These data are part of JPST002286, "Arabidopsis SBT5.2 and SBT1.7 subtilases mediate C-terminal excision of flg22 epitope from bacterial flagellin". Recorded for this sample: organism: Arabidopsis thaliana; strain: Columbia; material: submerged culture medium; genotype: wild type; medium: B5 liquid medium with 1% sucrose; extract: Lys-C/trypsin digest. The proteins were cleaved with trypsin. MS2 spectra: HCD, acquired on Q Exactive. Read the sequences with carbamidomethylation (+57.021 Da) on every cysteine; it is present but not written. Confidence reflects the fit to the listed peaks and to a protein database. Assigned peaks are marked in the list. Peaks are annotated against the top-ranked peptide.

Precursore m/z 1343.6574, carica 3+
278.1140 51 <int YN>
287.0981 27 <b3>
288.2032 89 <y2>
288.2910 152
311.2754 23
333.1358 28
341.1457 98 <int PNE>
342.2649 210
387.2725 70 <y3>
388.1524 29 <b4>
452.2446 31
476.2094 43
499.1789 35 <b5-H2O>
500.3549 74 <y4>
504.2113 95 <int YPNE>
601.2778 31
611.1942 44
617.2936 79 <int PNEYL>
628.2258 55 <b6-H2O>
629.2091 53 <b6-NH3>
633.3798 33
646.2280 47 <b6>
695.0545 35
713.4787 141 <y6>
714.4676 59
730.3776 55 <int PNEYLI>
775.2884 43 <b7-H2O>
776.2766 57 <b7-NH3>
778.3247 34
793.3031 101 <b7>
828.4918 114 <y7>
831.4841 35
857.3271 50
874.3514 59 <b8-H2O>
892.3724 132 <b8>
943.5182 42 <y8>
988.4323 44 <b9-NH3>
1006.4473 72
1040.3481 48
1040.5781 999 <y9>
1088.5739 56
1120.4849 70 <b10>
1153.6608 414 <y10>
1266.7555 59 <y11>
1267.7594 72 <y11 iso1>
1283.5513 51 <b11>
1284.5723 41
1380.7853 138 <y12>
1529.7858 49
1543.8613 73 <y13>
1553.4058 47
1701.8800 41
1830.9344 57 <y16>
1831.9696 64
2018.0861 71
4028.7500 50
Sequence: NGDTEEFVIDYPNEYLISVEGTYNILPDDNVLVIR
Confidence in the match: almost certain
Modified residues: none | Calculated monoisotopic mass: 4027.9579 Da | Precursor mass error: -1.9 ppm | Matched intensity: 72% | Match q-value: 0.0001 | Neutral mass: 4027.950 Da